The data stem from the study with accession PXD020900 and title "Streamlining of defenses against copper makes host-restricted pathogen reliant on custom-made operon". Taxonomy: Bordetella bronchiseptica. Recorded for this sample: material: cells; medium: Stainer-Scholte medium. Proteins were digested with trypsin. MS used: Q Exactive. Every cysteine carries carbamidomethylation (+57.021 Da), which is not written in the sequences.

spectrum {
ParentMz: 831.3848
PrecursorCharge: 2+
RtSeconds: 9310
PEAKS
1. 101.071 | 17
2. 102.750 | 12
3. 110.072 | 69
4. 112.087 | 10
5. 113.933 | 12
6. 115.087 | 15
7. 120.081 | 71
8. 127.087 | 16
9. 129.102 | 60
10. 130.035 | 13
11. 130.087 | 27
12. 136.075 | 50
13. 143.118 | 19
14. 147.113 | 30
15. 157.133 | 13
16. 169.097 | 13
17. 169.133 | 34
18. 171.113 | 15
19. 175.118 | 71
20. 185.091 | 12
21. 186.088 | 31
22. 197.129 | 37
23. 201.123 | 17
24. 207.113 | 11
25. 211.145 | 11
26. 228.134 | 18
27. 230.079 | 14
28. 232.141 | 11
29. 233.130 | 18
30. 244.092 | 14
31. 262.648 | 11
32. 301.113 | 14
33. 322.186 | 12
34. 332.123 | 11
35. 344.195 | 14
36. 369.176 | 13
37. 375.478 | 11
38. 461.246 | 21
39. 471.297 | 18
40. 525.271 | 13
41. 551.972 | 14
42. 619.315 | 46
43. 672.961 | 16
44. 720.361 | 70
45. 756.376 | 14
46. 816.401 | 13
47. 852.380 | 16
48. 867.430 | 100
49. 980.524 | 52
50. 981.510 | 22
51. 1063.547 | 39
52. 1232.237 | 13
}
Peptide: ANDSFM[Oxidation]IFTGTANTR
P(correct): 0.99
Could also be: none found
Elemental formula: C70H108N20O25S
Intensity explained: 36%
Bond coverage: 7 of 14
Measured neutral mass: 1660.755 Da
Residues whose order the peaks leave open: A1-N2, S4-I7, G10-T11, A12-T14
Labelled peaks:
mz,ion
112.087,immonium R-NH3
120.081,immonium F
175.118,y1
186.088,b2
301.113,b3
461.246,y4
619.315,y6
720.361,y7
867.430,y8
1063.547,y10-CH4SO